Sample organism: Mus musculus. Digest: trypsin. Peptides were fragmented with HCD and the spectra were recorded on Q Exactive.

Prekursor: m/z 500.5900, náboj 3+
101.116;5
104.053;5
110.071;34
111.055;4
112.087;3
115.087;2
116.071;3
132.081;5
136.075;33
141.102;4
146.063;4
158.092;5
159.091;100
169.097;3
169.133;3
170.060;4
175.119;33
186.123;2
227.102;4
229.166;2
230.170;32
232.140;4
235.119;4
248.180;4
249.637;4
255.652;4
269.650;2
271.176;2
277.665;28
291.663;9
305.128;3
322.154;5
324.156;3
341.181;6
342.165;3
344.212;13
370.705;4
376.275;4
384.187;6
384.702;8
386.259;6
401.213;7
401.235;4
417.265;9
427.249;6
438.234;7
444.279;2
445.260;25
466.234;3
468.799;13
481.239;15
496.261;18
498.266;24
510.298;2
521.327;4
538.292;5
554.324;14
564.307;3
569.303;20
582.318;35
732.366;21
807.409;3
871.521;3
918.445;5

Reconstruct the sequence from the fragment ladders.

From precursor m/z 500.5900 and charge 3+, the neutral mass comes to 1498.748 Da.

y ladder from the C-terminus, baseline water + proton = 19.018:
y1 175.119: +156.101 = R
y3 401.213: +226.094 = a gap, perhaps E + P
y4 498.266: +97.053 = P
y5 569.303: +71.037 = A
y6 732.366: +163.063 = Y
y7 918.445: +186.079 = W
Remainder from the last y ion to MH+: 581.31 = residues left unassigned

b ladder (N-terminus first), start = proton (1.007):
b1 344.212: +343.205 = N with the terminal +229.16
b2 445.260: +101.048 = T
b3 582.318: +137.058 = H

From these steps alone: [+229.1629]-NTHWYAP<226.094>R.

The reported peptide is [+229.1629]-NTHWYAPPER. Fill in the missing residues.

The gap of 226.094 is PE, calculated 226.095.
Total: 1498.752 Da calculated, 1498.748 Da from the precursor.

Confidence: very high
Annotated peaks: 175.12 (y1), 401.21 (y3), 498.27 (y4), 249.64 (y4(2+)), 569.30 (y5), 732.37 (y6), 918.45 (y7), 344.21 (b1), 445.26 (b2), 582.32 (b3), 291.66 (b3(2+)), 384.70 (b4(2+)), 466.23 (b5(2+)), 158.09 (y1-NH3), 384.19 (y3-NH3), 481.24 (y4-NH3), 427.25 (b2-H2O), 564.31 (b3-H2O), 417.27 (a2), 554.32 (a3), 141.10 (int(AP-CO)), 169.10 (int(AP)), 227.10 (int(PE)), 324.16 (int(PPE)), 110.07 (Imm-H), 112.09 (Imm-R-NH3), 136.08 (Imm-Y), 159.09 (Imm-W), 230.17 (cleaved tag)